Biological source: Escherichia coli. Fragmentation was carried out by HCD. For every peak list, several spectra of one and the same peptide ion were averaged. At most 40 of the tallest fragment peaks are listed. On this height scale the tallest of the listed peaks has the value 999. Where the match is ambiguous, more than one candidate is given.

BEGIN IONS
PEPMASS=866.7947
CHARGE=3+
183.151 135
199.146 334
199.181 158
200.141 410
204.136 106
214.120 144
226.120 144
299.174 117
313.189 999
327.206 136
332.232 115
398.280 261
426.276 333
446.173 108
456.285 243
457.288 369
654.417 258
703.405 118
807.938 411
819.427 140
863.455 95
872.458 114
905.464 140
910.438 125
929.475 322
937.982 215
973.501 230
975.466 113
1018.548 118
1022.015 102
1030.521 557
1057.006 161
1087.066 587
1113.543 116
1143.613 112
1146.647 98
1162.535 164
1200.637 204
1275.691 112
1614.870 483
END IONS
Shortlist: {"VVNIINAMEPEIEKLSDEELKGK": 0.99}
Elemental formula: C113H192N28O39S
Calculated mass: 2597.3622 Da
Matched intensity: 72%
Order not shown by the fragments: P10-I12, S16-D17, E18-L20, G22-K23
Assigned peaks:
- 313.189: b3+
- 1087.066: y19++
- 1030.521: y18++
- 1614.870: y14+
- 807.938: y14++
- 199.146: b2+
- 426.276: b4+
- 929.475: y16-NH3++
- 398.280: a4+
- 973.501: y17++
- 937.982: y16++
- 1200.637: y21++
- 214.120: int VN
- 905.464: y8+
- 327.206: int VNI
- 1018.548: y9+
- 703.405: y6+
- 299.174: int INA
- 332.232: y3+
- 872.458: y15++
- 1275.691: y11+
- 1143.613: y20++
- 446.173: int NAME
- 204.136: y2+
- 1022.015: y18-NH3++
- 1146.647: y10+
- 863.455: y15-H2O++